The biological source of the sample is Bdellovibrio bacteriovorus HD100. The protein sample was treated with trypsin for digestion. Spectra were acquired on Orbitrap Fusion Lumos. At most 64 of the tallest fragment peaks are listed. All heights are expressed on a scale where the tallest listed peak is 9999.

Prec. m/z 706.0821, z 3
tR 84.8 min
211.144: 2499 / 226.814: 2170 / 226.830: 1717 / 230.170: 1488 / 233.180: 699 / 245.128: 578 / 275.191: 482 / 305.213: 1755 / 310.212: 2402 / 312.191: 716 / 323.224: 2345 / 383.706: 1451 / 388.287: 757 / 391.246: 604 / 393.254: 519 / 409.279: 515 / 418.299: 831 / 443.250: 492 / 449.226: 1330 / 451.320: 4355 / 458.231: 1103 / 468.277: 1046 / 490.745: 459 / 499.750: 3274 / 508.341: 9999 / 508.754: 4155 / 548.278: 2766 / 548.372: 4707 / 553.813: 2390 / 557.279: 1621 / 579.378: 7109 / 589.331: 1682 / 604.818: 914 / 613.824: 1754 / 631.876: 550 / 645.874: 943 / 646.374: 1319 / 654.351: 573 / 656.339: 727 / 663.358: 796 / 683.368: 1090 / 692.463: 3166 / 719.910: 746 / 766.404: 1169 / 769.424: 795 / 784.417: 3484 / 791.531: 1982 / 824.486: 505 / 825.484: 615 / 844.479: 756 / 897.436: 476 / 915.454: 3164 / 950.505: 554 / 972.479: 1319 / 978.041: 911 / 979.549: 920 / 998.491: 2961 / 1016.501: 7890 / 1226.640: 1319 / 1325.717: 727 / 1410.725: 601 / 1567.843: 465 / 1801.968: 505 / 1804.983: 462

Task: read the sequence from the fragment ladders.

From precursor m/z 706.0821 and charge 3+, the neutral mass comes to 2115.224 Da.

y series, read from the C-terminus, starting from water plus a proton (19.018):
y1 451.320: +432.302 = K(+304.21)
y2 508.341: +57.021 = G
y3 579.378: +71.037 = A
y4 692.463: +113.085 = L/I
y5 791.531: +99.068 = V
Intact peptide (MH+) less the final y ion: 1324.70 = an unassigned stretch

b ladder, starting at 1.007 for a proton, read from the N-terminus:
b1 468.277: +467.270 = Y with the terminal +304.21
b3 683.368: +215.091 = a gap consistent with N + T, or Q + S
b4 784.417: +101.049 = T
b5 915.454: +131.037 = M
b6 1016.501: +101.047 = T
b8 1226.640: +210.139 = a gap consistent with L/I + P
b9 1325.717: +99.077 = V

That gives [+304.2071]-Y[gap 215.091]TMT[gap 210.139]VVLAGK[+304.2071]; these steps do not settle the rest. I and L are not distinguished.

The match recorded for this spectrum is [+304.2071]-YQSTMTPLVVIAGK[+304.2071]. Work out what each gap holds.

QS accounts for the 215.091 gap (calc. 215.091).
PL accounts for the 210.139 gap (calc. 210.137).
Peptide mass: 2115.226 Da (calculated).

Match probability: 99%
Annotated peaks: int PL = 211.144, cleaved tag = 305.213, int PLV = 310.212, int TPL = 312.191, int PLVV = 409.279, y1 = 451.320, b1 = 468.277, y2 = 508.341, y3 = 579.378, b3 = 683.368, y4 = 692.463, b4-18 = 766.404, b4 = 784.417, y5 = 791.531, b5 = 915.454, b6-18 = 998.491, b6 = 1016.501, b8 = 1226.640, b9 = 1325.717